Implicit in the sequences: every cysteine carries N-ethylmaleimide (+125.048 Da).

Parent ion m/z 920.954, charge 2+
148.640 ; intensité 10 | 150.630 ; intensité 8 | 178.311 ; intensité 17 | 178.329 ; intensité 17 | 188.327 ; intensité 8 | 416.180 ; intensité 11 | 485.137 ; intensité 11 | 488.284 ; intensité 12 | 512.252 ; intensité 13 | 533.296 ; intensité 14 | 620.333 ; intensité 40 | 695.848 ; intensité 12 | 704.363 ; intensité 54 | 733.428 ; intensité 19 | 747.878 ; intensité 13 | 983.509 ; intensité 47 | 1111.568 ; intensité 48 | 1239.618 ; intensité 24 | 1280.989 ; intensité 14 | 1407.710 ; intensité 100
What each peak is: b5-H2O = 416.180, y5 = 533.296, y6 = 620.333, y13-NH3(2+) = 695.848, y13(2+) = 704.363, y7 = 733.428, y14(2+) = 747.878, y9 = 983.509, y10 = 1111.568, y11 = 1239.618, y13 = 1407.710
Interpretation: GTTSSPAQQSYLSASLSR
How sure: strong
Molecular formula: C76H125N23O30
Monoisotopic mass: 1839.8963 Da
Share of listed intensity explained: 78%
Backbone bonds with an ion: 8 of 17
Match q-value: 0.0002
Source protein: ER membrane protein complex subunit 2 (FGENESH: predicted gene_12.76, A0A0K3CNK8)
Protein positions: 148-165
Taxon: Rhodotorula toruloides

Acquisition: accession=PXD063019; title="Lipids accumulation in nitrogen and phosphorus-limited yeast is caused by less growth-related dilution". Species listed for the study: Yarrowia lipolytica and Rhodotorula toruloides. The sample: strain: IFO0880; material: cells; method: label-free data-dependent acquisition, Orbitrap Fusion Lumos. Protein cleavage by trypsin. Fragmentation was carried out by HCD.